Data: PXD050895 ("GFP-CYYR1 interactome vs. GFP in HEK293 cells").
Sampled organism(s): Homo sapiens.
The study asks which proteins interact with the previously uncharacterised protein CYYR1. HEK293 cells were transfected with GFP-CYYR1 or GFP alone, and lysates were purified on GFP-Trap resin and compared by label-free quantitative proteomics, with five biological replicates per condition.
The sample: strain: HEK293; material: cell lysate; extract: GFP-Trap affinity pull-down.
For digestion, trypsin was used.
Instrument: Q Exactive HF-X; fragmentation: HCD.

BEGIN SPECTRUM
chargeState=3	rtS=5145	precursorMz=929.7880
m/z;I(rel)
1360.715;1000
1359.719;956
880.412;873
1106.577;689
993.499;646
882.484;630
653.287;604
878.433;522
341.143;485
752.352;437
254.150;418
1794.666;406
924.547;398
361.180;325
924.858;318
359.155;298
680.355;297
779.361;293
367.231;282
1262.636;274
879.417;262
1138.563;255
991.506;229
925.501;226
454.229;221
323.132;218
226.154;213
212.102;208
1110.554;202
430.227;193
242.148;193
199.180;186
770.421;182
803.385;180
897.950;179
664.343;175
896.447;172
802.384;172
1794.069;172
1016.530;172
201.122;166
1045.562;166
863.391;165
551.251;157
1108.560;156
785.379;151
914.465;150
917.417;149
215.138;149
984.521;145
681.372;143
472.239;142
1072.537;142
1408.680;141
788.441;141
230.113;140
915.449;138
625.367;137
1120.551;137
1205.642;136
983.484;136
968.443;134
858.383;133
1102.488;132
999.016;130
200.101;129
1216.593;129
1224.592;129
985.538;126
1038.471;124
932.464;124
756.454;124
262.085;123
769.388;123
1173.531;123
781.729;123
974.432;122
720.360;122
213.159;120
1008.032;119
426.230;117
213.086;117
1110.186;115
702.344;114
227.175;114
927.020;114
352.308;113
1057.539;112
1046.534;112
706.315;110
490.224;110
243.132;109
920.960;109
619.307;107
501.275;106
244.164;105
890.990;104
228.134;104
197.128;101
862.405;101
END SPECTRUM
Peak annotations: 501.275 (y_4), 917.417 (y_8), 1102.488 (y_10), 1173.531 (y_11), 993.499 (y_19++), 262.085 (b_2), 802.384 (b_8), 915.449 (b_9), 681.372 (y_6-CH4SO)
First choice: NM[+15.9949]ITGTAPLDGCILVVAANDGPM[+15.9949]PQTR [moderate, 70%]; alternatively none of these [very weak, 30%]